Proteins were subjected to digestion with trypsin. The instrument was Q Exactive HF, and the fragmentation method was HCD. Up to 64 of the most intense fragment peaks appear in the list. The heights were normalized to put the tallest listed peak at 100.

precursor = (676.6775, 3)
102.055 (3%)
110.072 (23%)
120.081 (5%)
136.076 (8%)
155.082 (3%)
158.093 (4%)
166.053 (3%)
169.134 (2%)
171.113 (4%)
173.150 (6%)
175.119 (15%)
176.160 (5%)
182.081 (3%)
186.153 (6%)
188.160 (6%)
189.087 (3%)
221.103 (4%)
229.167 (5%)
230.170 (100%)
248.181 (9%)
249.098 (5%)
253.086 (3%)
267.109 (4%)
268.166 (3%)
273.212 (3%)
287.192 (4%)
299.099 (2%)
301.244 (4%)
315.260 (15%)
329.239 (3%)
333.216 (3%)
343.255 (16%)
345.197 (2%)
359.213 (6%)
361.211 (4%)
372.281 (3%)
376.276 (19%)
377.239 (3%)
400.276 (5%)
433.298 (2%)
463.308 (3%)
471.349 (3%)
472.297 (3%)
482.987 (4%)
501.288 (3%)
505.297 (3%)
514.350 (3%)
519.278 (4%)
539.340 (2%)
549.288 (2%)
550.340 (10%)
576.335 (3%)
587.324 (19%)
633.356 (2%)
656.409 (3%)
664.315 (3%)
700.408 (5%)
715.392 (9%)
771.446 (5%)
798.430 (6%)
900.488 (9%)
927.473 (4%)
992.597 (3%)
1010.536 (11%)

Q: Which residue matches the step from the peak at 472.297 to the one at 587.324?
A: Observed difference: 115.027. Matching residue: aspartate (D). Residue mass: 115.027.

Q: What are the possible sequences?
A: (+229.16)-ELDIAEHEM(+15.99)PGLMAAR
Confidence: confident, 98%
Other contenders: nothing close

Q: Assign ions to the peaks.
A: 102.055 [imm. E]; 110.072 [imm. H]; 158.093 [y1-NH3]; 175.119 [y1]; 230.170 [cleaved tag]; 268.166 [int. PGL]; 359.213 [b1]; 472.297 [b2]; 519.278 [b7 2+]; 587.324 [b3]; 700.408 [b4]; 715.392 [y7]; 771.446 [b5]; 798.430 [y8-CH4SO]; 900.488 [b6]; 927.473 [y9-CH4SO]

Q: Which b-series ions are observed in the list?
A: b1, b2, b3, b4, b5, b6 and b7.

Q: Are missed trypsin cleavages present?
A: Missed sites: 0.

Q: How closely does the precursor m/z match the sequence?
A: Against the calculated m/z of 676.6746, the error is +4.3 ppm.